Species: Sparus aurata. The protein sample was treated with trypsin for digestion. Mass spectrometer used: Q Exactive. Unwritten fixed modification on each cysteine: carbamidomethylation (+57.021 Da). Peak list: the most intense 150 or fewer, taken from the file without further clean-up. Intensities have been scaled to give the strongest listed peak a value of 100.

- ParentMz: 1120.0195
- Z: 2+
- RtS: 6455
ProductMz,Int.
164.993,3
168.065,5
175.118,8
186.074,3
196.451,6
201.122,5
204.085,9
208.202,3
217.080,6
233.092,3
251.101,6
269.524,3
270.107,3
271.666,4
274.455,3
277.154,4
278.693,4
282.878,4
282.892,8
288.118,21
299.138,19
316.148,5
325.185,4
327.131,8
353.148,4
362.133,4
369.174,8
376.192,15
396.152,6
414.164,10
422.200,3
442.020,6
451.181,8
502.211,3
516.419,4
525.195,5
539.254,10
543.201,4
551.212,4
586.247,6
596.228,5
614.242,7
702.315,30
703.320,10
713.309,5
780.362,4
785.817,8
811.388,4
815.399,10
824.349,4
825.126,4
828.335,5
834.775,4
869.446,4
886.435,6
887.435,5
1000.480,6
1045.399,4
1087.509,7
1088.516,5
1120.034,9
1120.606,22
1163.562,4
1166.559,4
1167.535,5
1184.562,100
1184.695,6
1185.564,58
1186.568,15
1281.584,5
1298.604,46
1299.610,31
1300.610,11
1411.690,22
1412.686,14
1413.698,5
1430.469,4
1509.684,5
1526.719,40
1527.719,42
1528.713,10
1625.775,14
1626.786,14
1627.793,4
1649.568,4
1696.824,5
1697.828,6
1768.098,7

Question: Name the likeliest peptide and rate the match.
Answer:
  YYSEAVDLNPSNAIYYSNR	very high, 99%

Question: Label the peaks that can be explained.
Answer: 175.118 = y1, 217.080 = internal SE, 233.092 = internal YS-H2O, 251.101 = internal YS, 270.107 = internal SEA-H2O, 277.154 = internal IY, 288.118 = internal SEA, 299.138 = a2, 325.185 = internal LNP, 327.131 = b2, 376.192 = y3, 396.152 = b3-H2O, 414.164 = b3, 451.181 = internal YSEA, 525.195 = b4-H2O, 539.254 = y4, 543.201 = b4, 586.247 = a5, 596.228 = b5-H2O, 614.242 = b5, 702.315 = y5, 703.320 = y5 iso1, 713.309 = b6, 815.399 = y6, 828.335 = b7, 886.435 = y7, 887.435 = y7 iso1, 1000.480 = y8, 1087.509 = y9, 1088.516 = y9 iso1, 1166.559 = y10-H2O, 1167.535 = y10-NH3, 1184.562 = y10, 1185.564 = y10 iso1, 1186.568 = y10 iso2, 1281.584 = y11-NH3, 1298.604 = y11, 1299.610 = y11 iso1, 1300.610 = y11 iso2, 1411.690 = y12, 1412.686 = y12 iso1, 1413.698 = y12 iso2, 1509.684 = y13-NH3, 1526.719 = y13, 1527.719 = y13 iso1, 1528.713 = y13 iso2, 1625.775 = y14, 1626.786 = y14 iso1, 1627.793 = y14 iso2, 1696.824 = y15, 1697.828 = y15 iso1